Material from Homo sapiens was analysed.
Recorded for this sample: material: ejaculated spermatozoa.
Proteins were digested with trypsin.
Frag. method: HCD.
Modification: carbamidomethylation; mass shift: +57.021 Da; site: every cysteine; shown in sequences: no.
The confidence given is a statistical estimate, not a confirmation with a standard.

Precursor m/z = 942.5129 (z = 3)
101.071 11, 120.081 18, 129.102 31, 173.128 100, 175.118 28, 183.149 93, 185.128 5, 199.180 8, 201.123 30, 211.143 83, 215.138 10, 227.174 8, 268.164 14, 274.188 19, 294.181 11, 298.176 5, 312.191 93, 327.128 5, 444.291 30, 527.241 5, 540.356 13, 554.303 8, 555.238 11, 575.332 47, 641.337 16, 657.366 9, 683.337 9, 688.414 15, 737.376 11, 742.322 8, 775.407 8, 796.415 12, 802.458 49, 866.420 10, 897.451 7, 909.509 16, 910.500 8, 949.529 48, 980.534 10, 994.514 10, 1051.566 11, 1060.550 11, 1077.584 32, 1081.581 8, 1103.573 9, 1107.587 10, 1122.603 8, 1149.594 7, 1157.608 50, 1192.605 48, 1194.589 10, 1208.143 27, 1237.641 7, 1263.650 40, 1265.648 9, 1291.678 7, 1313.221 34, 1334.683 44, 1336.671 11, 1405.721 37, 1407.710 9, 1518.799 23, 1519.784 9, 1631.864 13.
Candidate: TVPITPDNVEKLLAAADQFNIMGIVR - 99%
Molecular formula: C126H209N33O38S; Intensity explained: 75%; Bond coverage: 18 of 25; Protein's organism: Homo sapiens; Neutral mass: 2824.517 Da; Residues whose order the peaks leave open: T1-V2, P6-D7, N8-L12, G23-I24
Fragment ions: 101.07 immonium Q; 120.08 immonium F; 173.13 a2; 175.12 y1; 183.15 internal PI-CO; 185.13 internal LA; 199.18 internal LL-CO; 201.12 b2; 211.14 internal PI; 215.14 internal IT; 227.17 internal LL; 274.19 y2; 294.18 internal PIT-H2O; 298.18 b3; 312.19 internal PIT; 327.13 internal PDN; 444.29 y4; 555.24 internal PDNVE; 575.33 y5; 683.34 internal PDNVEK; 688.41 y6; 802.46 y7; 949.53 y8; 1051.57 y19 2+; 1060.55 y9-NH3; 1077.58 y9; 1157.61 y21 2+; 1192.61 y10; 1208.14 y22 2+; 1263.65 y11; 1334.68 y12; 1405.72 y13; 1518.80 y14